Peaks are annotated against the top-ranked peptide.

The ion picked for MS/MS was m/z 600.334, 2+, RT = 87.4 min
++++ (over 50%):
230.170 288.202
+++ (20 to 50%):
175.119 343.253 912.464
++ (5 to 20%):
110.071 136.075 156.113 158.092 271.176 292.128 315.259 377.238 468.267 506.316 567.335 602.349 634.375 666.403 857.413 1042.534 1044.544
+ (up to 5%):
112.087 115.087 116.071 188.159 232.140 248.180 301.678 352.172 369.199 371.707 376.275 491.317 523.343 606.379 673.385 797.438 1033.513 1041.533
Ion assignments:
175.119: y1
288.202: y2
857.413: y6
343.253: b1
506.316: b2
634.375: b3
797.438: b4
912.464: b5
158.092: y1-NH3
271.176: y2-NH3
315.259: a1
606.379: a3
292.128: internal YQ
112.087: immonium R-NH3
136.075: immonium Y
230.170: intact tag
First choice: (tmt)-IYQYDLR [secure]
PTMs: a TMT 6/10/11-plex tag on the N-terminus
Chemical formula: C53[13C]4H87N12[15N]O15
Theoretical neutral mass: 1198.6549 Da
Intensity explained: 73%
Measured neutral mass: 1198.653 Da

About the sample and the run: This one is from Mus musculus. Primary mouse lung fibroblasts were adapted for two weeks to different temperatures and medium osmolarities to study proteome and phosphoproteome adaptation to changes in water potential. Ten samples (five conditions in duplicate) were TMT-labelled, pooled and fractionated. Recorded for this sample: material: primary lung fibroblasts; tmt channels: control, hypoosmotic, hyperosmotic, low temperature, high temperature (duplicates) mixed in one run. Digestion of the proteins employed trypsin. The spectra come from Q Exactive, and fragmentation was by HCD.